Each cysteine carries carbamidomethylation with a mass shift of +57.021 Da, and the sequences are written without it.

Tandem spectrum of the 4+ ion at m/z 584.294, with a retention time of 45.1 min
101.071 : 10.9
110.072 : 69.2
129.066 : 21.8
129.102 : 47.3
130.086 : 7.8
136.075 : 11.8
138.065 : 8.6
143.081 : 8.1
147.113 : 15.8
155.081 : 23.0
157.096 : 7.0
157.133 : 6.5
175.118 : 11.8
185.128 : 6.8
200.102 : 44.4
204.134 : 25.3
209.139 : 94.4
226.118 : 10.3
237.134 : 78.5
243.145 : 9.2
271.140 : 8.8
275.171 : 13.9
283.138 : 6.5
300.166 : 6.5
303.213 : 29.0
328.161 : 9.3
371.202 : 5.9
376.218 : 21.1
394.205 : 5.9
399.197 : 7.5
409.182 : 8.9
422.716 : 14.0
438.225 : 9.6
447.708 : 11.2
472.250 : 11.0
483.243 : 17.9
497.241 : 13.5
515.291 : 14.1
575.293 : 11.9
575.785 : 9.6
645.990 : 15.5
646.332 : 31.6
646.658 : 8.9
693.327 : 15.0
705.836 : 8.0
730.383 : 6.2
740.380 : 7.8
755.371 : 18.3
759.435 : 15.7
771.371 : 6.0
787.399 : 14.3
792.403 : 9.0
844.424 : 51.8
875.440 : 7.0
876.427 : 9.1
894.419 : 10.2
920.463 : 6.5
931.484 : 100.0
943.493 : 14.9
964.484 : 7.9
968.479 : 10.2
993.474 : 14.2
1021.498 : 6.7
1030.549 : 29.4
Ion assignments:
110.072  immonium H
844.424  y9
200.102  b3
303.213  y2
129.066  b2
645.990  y22^3
943.493  y10
787.399  y8
515.291  y4
422.716  y9^2
175.118  y1
472.250  y10^2
101.071  a2
226.118  int. GAP
968.479  y22^2
328.161  b5
243.145  a4
271.140  b4
740.380  y16^2
399.197  b6
300.166  a5
730.383  y7
394.205  y8^2
371.202  a6
Candidate sequences:
  GAAAGAPSGSGAHGVSGVVGGGSAPDKR: 0.99
Molecular formula: C95H156N34O35
Calculated mass: 2333.1472 Da
Share of listed intensity explained: 35%
Backbone bonds with an ion: 13 of 27
Precursor neutral mass: 2333.147 Da

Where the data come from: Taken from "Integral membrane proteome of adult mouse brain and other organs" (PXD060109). Species of origin: Mus musculus. Sample details: genotype: wild type; material: forebrain; extract: integral membrane fraction (carbonate-extracted); time: adult. The proteins had been digested by trypsin.